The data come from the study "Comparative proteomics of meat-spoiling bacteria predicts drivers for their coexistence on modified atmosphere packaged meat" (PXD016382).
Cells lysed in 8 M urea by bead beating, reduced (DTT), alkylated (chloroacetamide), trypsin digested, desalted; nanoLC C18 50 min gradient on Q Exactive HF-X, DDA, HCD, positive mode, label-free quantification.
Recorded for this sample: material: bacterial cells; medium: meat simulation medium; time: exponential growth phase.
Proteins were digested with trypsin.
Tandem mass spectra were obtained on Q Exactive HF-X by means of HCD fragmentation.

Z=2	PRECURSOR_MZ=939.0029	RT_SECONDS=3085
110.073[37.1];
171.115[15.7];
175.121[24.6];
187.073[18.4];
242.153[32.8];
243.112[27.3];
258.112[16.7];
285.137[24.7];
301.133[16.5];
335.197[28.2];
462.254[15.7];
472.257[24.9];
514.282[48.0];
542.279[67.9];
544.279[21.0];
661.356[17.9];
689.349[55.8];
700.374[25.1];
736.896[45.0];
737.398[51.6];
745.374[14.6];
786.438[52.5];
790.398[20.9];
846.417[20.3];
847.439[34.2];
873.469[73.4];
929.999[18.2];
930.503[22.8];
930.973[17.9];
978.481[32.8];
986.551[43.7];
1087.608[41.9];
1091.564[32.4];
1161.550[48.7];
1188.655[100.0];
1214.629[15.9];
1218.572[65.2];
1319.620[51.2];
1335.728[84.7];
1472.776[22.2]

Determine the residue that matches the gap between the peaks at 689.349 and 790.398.
Gap: 101.049 | Match: threonine (T) | Residue mass: 101.048

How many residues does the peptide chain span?
The peptide has 17 residues.

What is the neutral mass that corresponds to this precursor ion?
Take the m/z, subtract 1.00728, multiply what remains by 2, and you get 1875.991 Da.

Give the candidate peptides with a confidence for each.
- VAAYHFTTLSPNIGMVR: almost certain

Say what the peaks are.
110.073 (imm. H); 171.115 (b2); 175.121 (y1); 242.153 (b3); 285.137 (internal HF); 301.133 (internal YH); 462.254 (y4); 514.282 (a5); 542.279 (b5); 661.356 (a6); 689.349 (b6); 736.896 (y13++); 737.398 (y13++ isotope); 786.438 (y7); 790.398 (b7); 873.469 (y8); 929.999 (p-H2O++); 930.503 (p-H2O++ isotope); 986.551 (y9); 1087.608 (y10); 1091.564 (b10); 1188.655 (y11); 1335.728 (y12); 1472.776 (b14)

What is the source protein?
GTPase Obg (obgE, A0AB35G1U7, Leuconostoc gelidum), residues 186 to 202; the same sequence is also encoded elsewhere (other genes: 2).

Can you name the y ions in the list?
y1, y4, y7, y8, y9, y10, y11, y12 and y13.

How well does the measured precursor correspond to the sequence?
Against the calculated m/z of 938.9905, the error is +13.2 ppm.